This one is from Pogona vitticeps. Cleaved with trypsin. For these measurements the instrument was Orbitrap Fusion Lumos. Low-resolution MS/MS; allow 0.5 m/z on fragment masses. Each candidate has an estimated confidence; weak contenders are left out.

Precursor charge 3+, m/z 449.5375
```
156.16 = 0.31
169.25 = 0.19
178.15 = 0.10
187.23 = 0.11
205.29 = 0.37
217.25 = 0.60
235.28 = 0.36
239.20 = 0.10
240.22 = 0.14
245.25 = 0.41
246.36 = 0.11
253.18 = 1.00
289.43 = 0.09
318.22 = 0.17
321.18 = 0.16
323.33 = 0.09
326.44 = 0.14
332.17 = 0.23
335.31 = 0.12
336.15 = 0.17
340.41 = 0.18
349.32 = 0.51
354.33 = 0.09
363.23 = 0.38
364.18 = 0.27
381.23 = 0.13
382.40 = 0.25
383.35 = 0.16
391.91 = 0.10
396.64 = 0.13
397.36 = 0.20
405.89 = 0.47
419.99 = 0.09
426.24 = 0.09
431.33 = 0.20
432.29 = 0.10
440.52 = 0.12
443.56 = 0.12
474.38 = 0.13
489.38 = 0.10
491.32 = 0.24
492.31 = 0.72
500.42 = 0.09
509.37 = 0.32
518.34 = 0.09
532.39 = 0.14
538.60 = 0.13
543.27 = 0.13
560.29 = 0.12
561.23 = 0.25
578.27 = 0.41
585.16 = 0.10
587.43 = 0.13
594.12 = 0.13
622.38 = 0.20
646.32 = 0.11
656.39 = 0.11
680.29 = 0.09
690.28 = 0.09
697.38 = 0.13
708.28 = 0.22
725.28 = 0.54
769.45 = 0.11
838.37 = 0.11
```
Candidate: C(cam)C(cam)KEFLQQPH
Confidence in the match: secure
Lower-ranked matches: nothing close
Molecular formula: C57H87N17O17S2 | Monoisotopic mass: 1345.5907 Da | Mass error: -0.0 ppm | Explained intensity: 39% | Bond coverage: 8 of 9 | Source protein: Low molecular weight phosphotyrosine protein phosphatase (ACP1, A0A6J0STR2) | Protein positions: 149-158 | Order not shown by the fragments: K3-E4
Annotation: 156.16 is y1, 253.18 is y2, 321.18 is b2, 363.23 is b5++ or y3-H2O, 381.23 is y3, 419.99 is b6++, 491.32 is y4-H2O, 492.31 is y4-NH3, 509.37 is y4, 560.29 is b4-H2O, 561.23 is b4-NH3, 578.27 is b4, 594.12 is y9++, 622.38 is y5, 725.28 is b5, 769.45 is y6, 838.37 is b6